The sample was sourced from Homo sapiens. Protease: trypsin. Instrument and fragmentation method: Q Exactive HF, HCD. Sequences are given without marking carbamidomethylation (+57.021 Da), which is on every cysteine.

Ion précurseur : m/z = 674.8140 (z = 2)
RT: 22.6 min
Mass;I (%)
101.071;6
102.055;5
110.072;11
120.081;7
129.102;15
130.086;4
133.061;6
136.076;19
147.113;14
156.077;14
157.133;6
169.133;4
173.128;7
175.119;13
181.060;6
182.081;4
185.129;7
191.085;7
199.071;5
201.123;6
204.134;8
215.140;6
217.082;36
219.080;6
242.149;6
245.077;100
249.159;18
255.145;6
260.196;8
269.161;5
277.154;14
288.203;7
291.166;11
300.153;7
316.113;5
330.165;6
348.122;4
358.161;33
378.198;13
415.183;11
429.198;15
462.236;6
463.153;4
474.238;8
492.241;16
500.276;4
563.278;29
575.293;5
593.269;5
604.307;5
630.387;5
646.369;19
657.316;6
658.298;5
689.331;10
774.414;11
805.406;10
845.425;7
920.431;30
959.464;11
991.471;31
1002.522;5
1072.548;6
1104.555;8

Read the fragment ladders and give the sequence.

The precursor at m/z 674.8140, charge 2+, has a neutral mass of 1347.613 Da.

Take water plus a proton (19.018) as the start and read the y series from the C-terminus:
y1 147.113: +128.095 = K
y2 204.134: +57.021 = G
y3 291.166: +87.032 = S
y4 378.198: +87.032 = S
y5 492.241: +114.043 = N
y6 563.278: +71.037 = A
y8 805.406: +242.128 = a gap that fits E + L/I, or K + N (order open)
y9 920.431: +115.025 = D
y10 991.471: +71.040 = A
y11 1104.555: +113.084 = L/I
Gap from the last y ion to MH+: 244.07 = a gap that fits D + E (order open)

b ions read from the N-terminal end; the starting point is a proton (1.007):
b2 245.077: +244.070 = a gap that fits D + E, or M(+15.99) + P (order open)
b3 358.161: +113.084 = L/I
b4 429.198: +71.037 = A

That gives <gap 244.070>LAD<gap 242.128>ANSSGK; these steps do not settle the rest. L stands for leucine or isoleucine, which have the same mass.

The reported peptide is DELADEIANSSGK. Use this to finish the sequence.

244.070 = DE (calculated 244.070)
242.128 = EI (calculated 242.127)
The peptide's calculated mass is 1347.615 Da.

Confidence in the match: confident, 99%
Labelled peaks:
147.11: y1
204.13: y2
291.17: y3
378.20: y4
492.24: y5
563.28: y6
805.41: y8
920.43: y9
991.47: y10
1104.56: y11
245.08: b2
358.16: b3
429.20: b4
129.10: y1-H2O
130.09: y1-NH3
217.08: a2
330.17: a3
157.13: internal LA-CO
185.13: internal LA
300.15: internal LAD
316.11: internal ADE
102.06: imm(E)